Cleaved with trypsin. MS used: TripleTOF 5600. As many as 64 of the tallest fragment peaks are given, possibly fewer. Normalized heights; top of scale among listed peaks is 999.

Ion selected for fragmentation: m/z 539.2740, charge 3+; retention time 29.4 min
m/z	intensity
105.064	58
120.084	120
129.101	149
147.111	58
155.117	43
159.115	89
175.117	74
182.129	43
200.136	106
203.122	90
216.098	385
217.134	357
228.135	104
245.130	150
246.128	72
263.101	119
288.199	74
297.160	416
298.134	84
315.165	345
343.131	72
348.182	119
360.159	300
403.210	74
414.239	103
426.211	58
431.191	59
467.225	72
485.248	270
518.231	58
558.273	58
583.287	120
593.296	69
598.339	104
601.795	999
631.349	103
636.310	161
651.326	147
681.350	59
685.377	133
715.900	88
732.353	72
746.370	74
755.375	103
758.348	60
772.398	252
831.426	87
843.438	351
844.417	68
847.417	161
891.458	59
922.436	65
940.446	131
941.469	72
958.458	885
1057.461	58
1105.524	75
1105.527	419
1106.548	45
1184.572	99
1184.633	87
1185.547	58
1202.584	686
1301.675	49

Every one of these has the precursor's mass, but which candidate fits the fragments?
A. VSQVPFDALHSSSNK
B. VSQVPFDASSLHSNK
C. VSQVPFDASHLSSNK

Candidate B. Matched b and y fragment ions: 12 for A, 14 for B and 12 for C.

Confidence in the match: 0.99
Fragment ions: 147.111 y1 | 348.182 y3 | 485.248 y4 | 598.339 y5 | 772.398 y7 | 843.438 y8 | 958.458 y9 | 1105.527 y10 | 1202.584 y11 | 601.795 y11^2 | 651.326 y12^2 | 315.165 b3 | 414.239 b4 | 844.417 b8 | 129.101 y1-18 | 940.446 y9-18 | 1184.572 y11-18 | 1185.547 y11-17 | 297.160 b3-18 | 298.134 b3-17 | 755.375 b7-18 | 159.115 a2 | 216.098 int SQ | 217.134 int PF-28 | 228.135 int QV | 245.130 int PF | 263.101 int FD | 431.191 int PFDA